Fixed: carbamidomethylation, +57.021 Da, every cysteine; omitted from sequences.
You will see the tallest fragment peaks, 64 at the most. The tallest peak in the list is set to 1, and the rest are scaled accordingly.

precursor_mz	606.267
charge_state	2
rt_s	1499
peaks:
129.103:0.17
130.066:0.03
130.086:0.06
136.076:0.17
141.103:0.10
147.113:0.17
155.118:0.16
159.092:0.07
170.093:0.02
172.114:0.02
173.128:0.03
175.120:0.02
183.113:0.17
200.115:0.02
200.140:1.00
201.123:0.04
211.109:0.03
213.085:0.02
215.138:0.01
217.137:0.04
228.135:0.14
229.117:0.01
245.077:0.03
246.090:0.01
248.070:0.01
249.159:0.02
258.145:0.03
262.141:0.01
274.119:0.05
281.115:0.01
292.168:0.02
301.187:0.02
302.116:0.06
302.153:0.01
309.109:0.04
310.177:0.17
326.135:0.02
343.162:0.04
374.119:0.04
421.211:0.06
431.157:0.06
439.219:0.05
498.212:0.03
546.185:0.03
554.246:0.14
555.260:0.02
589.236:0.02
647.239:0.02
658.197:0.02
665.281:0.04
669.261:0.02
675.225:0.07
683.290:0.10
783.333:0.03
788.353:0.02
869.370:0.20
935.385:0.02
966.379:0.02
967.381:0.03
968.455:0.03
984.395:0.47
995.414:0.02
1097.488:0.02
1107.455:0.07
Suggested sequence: NIDWEDEYK
Estimated confidence: 0.99
Could also be: none
PTMs: none
Elemental formula: C54H74N12O20
Calculated mass: 1210.5142 Da
Share of listed intensity explained: 75%
Backbone bonds with an ion: 8 of 8
Observed mass: 1210.519 Da
Order taken from the database: none
Ions assigned: {"y1": 147.11, "y2": 310.18, "y3": 439.22, "y4": 554.25, "y5": 683.29, "y6": 869.37, "y7": 984.40, "y8": 1097.49, "b2": 228.14, "b3": 343.16, "y1-H2O": 129.10, "y1-NH3": 130.09, "y2-H2O": 292.17, "y3-H2O": 421.21, "y5-H2O": 665.28, "y7-H2O": 966.38, "b2-NH3": 211.11, "b3-NH3": 326.14, "a2": 200.14, "internal ID-CO": 201.12, "internal ID": 229.12, "internal ED": 245.08, "internal DW-CO": 274.12, "internal DW": 302.12, "internal EDE": 374.12, "internal DWE": 431.16, "internal DWED": 546.19, "immonium Y": 136.08, "immonium W": 159.09}

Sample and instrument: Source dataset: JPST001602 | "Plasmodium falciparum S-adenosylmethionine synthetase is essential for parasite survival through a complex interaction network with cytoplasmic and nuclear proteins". Conditions of this sample: organism: Plasmodium falciparum; strain: NF54; extract: streptavidin pull-down of biotinylated proteins; method: nanoLC-MS/MS Orbitrap Exploris 480 DDA positive mode. Proteins were digested with trypsin. Fragmentation was done with HCD.